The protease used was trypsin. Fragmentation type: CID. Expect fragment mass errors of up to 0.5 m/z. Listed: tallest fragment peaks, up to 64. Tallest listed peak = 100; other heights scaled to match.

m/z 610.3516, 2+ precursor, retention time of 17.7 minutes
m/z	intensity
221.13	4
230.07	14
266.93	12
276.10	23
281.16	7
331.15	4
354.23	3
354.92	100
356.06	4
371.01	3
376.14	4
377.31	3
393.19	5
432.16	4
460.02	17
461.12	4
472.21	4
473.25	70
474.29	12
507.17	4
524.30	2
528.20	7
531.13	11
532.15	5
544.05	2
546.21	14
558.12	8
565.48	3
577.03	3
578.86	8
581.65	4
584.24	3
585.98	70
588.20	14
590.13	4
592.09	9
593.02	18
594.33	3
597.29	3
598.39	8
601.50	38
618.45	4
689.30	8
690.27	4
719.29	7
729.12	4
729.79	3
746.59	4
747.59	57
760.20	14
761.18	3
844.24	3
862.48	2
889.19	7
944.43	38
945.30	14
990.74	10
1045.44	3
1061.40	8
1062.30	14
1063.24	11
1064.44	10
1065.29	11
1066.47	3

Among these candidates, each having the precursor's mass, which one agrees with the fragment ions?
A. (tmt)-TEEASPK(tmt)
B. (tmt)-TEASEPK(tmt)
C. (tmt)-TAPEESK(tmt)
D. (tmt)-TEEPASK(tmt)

B
b and y ions matched: 8 for A, 11 for B, 5 for C and 6 for D.

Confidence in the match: fairly confident
Ion assignments: 331.15 (b_1); 376.14 (y_1); 432.16 (a_2); 460.02 (b_2); 461.12 (b_2 isotope); 473.25 (y_2); 474.29 (y_2 isotope); 531.13 (b_3); 532.15 (b_3 isotope); 584.24 (y_3-H2O); 601.50 (precursor-H2O^2); 689.30 (y_4); 690.27 (y_4 isotope); 729.12 (b_5-H2O); 760.20 (y_5); 761.18 (y_5 isotope); 844.24 (b_6)